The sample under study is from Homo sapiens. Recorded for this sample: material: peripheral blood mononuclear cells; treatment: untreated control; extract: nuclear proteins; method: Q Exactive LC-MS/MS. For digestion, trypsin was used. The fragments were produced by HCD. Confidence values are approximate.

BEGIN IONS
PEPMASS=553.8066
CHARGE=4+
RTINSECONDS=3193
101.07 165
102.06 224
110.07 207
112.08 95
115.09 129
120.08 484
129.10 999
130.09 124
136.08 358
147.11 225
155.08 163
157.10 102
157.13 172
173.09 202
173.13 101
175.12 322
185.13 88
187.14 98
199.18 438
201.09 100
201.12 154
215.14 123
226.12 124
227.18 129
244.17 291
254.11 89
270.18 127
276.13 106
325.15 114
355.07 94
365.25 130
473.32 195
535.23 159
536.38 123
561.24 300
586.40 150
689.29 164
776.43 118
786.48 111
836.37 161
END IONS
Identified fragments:
y1 175.12
a1 102.06
a2 173.09
y4 473.32
immonium Q 101.07
y5 586.40
b4-H2O 325.15
y7 786.48
b2 201.09
b3-H2O 254.11
Rank 1: EAAAATQKRQELEAELAKVR 90%
Mods: none; Chemical formula: C93H162N30O32; Mass error: +0.1 ppm; Cleavages seen: 5 of 19; Protein: Plectin (PLEC, Q15149)